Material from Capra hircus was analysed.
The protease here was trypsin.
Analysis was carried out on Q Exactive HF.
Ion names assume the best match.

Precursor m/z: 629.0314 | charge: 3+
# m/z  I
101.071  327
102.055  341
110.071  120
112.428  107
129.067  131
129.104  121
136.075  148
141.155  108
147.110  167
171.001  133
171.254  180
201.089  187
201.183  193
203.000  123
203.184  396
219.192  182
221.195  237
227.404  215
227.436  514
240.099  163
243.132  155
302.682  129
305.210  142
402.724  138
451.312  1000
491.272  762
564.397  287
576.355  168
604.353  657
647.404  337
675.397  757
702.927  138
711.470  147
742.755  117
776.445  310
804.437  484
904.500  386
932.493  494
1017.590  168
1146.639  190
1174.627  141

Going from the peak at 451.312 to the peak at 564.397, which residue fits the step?
Peak-to-peak difference 113.085; matches leucine or isoleucine (L/I), residue mass 113.084.

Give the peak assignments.
451.312: y_1 +K[+304.2054]
564.397: y_2 +I
711.470: y_3 +F
491.272: b_1 +[+304.2054]-E[+57.0215]
604.353: b_2 +L
675.397: b_3 +A
804.437: b_4 +E
932.493: b_5 +Q
1174.627: b_7 +LE
576.355: a_2
647.404: a_3
776.445: a_4
904.500: a_5
243.132: internal LE
101.071: Imm-Q
102.055: Imm-E
305.210: intact tag

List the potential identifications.
[+304.2054]-E[+57.0215]LAEQLEFIK[+304.2054] [0.90]

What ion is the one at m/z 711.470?
The ion y_3 accounts for m/z 711.470: the last 3 residues (FIK), charge 1+.

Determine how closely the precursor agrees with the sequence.
Expected m/z 629.0345; deviation -5.0 ppm.

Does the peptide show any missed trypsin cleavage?
There are none.

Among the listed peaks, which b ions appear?
b1, b2, b3, b4, b5 and b7.